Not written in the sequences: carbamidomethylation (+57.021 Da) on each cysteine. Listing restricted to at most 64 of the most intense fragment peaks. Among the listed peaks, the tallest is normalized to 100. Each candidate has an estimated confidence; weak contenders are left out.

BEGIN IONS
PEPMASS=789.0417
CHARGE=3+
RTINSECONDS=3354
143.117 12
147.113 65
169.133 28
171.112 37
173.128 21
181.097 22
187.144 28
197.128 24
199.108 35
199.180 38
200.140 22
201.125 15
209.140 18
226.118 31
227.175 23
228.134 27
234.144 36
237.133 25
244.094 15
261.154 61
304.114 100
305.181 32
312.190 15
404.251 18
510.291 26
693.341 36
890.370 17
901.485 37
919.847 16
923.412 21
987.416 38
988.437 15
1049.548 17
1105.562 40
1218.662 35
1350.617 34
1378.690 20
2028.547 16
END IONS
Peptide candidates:
1) RFIQENIFGICPHM(ox)TEDNK - 90%
PTMs: oxidation on M14; Calculated mass: 2364.0991 Da; Share of listed intensity explained: 30%; Bonds covered: 7 of 18; From protein: Protein disulfide-isomerase A3 (PDIA3, P38657); Protein positions: 234-252; Species: Bos taurus; Stretches of unproven order: R1-I7, F8-G9, H13-D17
Assigned peaks:
- 147.113: y1
- 261.154: y2
- 890.370: y7
- 987.416: y8
- 901.485: b7
- 1105.562: b9
- 1218.662: b10
- 1378.690: b11
- 923.412: y8-CH4SO

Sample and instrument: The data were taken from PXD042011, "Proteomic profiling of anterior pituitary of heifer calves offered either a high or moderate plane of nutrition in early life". Source organism: Bos taurus. The sample: material: anterior pituitary; time: 21 weeks of age. The enzyme used for digestion was trypsin. Run on Q Exactive HF, fragmented with HCD.